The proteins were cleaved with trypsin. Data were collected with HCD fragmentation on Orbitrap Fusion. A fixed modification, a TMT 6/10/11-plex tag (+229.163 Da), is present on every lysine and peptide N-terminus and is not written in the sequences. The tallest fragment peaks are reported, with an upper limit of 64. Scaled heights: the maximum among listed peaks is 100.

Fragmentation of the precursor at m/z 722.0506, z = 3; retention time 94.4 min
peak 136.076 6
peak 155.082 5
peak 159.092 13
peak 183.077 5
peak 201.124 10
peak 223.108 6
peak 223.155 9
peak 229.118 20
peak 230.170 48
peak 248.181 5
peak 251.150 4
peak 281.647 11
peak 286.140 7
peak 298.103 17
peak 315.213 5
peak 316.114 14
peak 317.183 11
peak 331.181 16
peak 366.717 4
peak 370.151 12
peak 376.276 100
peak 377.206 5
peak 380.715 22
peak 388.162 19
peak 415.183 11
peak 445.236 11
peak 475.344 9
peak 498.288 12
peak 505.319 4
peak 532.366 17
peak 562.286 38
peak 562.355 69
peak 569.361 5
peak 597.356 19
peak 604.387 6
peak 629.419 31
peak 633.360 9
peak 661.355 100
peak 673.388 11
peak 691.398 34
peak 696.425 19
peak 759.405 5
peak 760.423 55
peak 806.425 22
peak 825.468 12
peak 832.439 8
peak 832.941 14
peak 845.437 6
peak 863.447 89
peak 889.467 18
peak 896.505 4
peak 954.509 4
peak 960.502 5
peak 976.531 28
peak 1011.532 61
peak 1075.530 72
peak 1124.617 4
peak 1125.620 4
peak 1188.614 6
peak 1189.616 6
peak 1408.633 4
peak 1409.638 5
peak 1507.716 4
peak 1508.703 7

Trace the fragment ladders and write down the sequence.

At charge 3+, a precursor m/z of 722.0506 gives a neutral mass of 2163.130 Da.

y series from the C-terminal end, starting value H2O + H+ (19.018):
y1 376.276: +357.258 = K(+229.16)
y2 562.355: +186.079 = W
y3 691.398: +129.043 = E
y4 806.425: +115.027 = D
y5 863.447: +57.022 = G
y6 976.531: +113.084 = L/I
Remaining mass between the last y ion and MH+: 1187.61 = a gap, not read here

Start at 1.007 (a proton) and follow the b series from the N-terminus:
b1 377.206: +376.199 = M(+15.99) with the terminal +229.16
b3 562.286: +185.080 = a gap that fits A + N, or G + Q (order open)
b4 661.355: +99.069 = V
b5 760.423: +99.068 = V
b6 889.467: +129.044 = E
b7 960.502: +71.035 = A
b8 1075.530: +115.028 = D
b9 1188.614: +113.084 = L/I

Together the steps give M[Oxidation][185.080]VVEADLLGDEWK, with each open stretch written as its mass. Each L may be isoleucine.

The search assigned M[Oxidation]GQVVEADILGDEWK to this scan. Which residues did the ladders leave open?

GQ accounts for the 185.080 gap (calc. 185.080).
Peptide mass: 2163.129 Da (calculated).

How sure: high, 99%
Assigned peaks:
376.276,y1 +K
562.355,y2 +W
691.398,y3 +E
806.425,y4 +D
863.447,y5 +G
976.531,y6 +L
377.206,b1 +M[Oxidation]
562.286,b3 +GQ
661.355,b4 +V
760.423,b5 +V
889.467,b6 +E
960.502,b7 +A
1075.530,b8 +D
1188.614,b9 +I
673.388,y3-H2O
845.437,y5-H2O
498.288,b3-CH4SO
597.356,b4-CH4SO
696.425,b5-CH4SO
825.468,b6-CH4SO
896.505,b7-CH4SO
1011.532,b8-CH4SO
1124.617,b9-CH4SO
633.360,a4
201.124,int(VE-CO)
229.118,int(VE)
286.140,int(LGD)
298.103,int(EAD-H2O)
316.114,int(EAD)
415.183,int(VEAD)
159.092,immonium W
230.170,tag ion
1125.620,b9-CH4SO isotope
1189.616,b9 isotope